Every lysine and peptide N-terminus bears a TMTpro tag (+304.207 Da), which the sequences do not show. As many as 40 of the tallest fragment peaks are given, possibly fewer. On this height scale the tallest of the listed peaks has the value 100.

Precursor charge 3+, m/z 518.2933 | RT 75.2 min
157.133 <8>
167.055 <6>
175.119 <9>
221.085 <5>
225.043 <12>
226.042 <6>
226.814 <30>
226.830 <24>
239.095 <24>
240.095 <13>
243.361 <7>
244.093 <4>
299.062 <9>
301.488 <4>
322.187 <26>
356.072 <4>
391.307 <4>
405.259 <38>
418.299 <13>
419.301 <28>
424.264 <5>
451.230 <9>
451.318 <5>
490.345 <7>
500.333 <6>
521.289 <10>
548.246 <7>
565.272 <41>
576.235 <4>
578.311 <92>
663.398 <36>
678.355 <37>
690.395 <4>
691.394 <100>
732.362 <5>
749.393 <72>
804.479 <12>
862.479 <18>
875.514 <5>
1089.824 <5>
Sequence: SEGLIAINEFR (near certain)
Molecular formula: C63[13C]7H114N16[15N]2O21
Mass error: -0.0 ppm
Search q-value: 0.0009
Order not shown by the fragments: S1-E2
Assigned peaks: 175.119 is y1, 322.187 is y2, 451.230 is y3, 565.272 is y4, 678.355 is y5, 749.393 is y6, 862.479 is y7, 521.289 is b2, 578.311 is b3, 691.394 is b4, 804.479 is b5, 875.514 is b6, 548.246 is y4-17, 732.362 is y6-17, 663.398 is a4, 244.093 is internal-NE

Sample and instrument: Sample origin: Bdellovibrio bacteriovorus HD100. Recorded for this sample: strain: HD100 and K-12 MG1655; material: cell pellet; genotype: wild type; medium: Ca/HEPES buffer. Proteolysis: trypsin. The peptides were measured on Orbitrap Fusion Lumos.